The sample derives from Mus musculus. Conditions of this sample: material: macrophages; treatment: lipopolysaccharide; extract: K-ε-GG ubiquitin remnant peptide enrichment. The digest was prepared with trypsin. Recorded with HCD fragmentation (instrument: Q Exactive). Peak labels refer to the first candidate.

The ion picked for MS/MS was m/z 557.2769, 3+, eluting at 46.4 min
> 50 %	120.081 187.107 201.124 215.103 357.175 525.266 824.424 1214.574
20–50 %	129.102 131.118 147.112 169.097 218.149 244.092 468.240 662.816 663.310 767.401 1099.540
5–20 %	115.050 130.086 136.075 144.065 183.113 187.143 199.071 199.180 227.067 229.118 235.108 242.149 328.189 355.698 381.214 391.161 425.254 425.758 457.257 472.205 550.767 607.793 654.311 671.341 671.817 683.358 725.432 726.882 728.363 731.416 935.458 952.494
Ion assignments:
ion	m/z
y(1) +K	147.11
y(2) +A	218.15
y(3) +Y	381.21
y(4) +S	468.24
y(5) +G	525.27
y(6) +K[+114.0429]	767.40
y(7) +G	824.42
y(8) +Q	952.49
y(9) +F	1099.54
y(10) +D	1214.57
y(10)(2+)	607.79
y(11)(2+) +Q	671.82
y(12)(2+) +L	728.36
b(2) +VD	215.10
b(3) +L	328.19
y(1)-18	129.10
y(1)-17	130.09
y(2)-17	201.12
y(8)-17	935.46
y(11)-18(2+)	662.82
y(11)-17(2+)	663.31
a(2)	187.11
int DL	229.12
int YA	235.11
int LQ	242.15
int QD	244.09
int DLQ	357.18
int QDF	391.16
int DLQD	472.21
imm F	120.08
imm Y	136.08
Match: VDLQDFQGK[+114.0429]GSYAK
Probability: 99%
Modified residues: a diglycine remnant of ubiquitin on K9
Mass error: -1.1 ppm
Explained intensity: 81%
Measured neutral mass: 1668.809 Da
Order taken from the database: V1-D2